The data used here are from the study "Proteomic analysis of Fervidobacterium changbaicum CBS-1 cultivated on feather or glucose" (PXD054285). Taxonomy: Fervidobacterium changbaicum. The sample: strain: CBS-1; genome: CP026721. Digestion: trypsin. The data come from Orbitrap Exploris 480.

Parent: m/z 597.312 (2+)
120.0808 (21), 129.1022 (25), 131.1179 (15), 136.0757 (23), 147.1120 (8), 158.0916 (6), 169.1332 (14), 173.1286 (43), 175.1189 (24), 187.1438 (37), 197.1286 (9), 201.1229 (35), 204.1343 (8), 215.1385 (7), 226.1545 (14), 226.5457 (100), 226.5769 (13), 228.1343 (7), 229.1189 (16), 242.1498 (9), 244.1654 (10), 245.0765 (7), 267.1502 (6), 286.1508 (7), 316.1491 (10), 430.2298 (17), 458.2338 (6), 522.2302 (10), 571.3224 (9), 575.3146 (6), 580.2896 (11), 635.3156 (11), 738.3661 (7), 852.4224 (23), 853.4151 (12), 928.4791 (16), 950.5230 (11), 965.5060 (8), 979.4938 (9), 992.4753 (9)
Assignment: DLLNYTEAVR
Match confidence: 99%
Mods: none
Calculated monoisotopic mass: 1192.6088 Da
Explained intensity: 22%
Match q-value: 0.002
Neutral mass: 1192.609 Da
Peak annotations:
120.0808 21 unknown
129.1022 25 unknown
131.1179 15 unknown
136.0757 23 immonium Y
147.1120 8 unknown
158.0916 6 y1-NH3
169.1332 14 unknown
173.1286 43 unknown
175.1189 24 y1
187.1438 37 unknown
197.1286 9 unknown
201.1229 35 a2
204.1343 8 unknown
215.1385 7 unknown
226.1545 14 unknown
226.5457 100 unknown
226.5769 13 unknown
228.1343 7 unknown
229.1189 16 b2
242.1498 9 unknown
244.1654 10 unknown
245.0765 7 unknown
267.1502 6 unknown
286.1508 7 unknown
316.1491 10 unknown
430.2298 17 unknown
458.2338 6 unknown
522.2302 10 unknown
571.3224 9 unknown
575.3146 6 y5
580.2896 11 unknown
635.3156 11 unknown
738.3661 7 unknown
852.4224 23 y7
853.4151 12 unknown
928.4791 16 unknown
950.5230 11 unknown
965.5060 8 y8
979.4938 9 unknown
992.4753 9 unknown
Probable second peptide in the scan: SLDELIEM(+15.99)AR, 2+, precursor 596.80. Ions: b3 = 316.1491 | y4 = 522.2302 | y5 = 635.3156 | y8 = 992.4753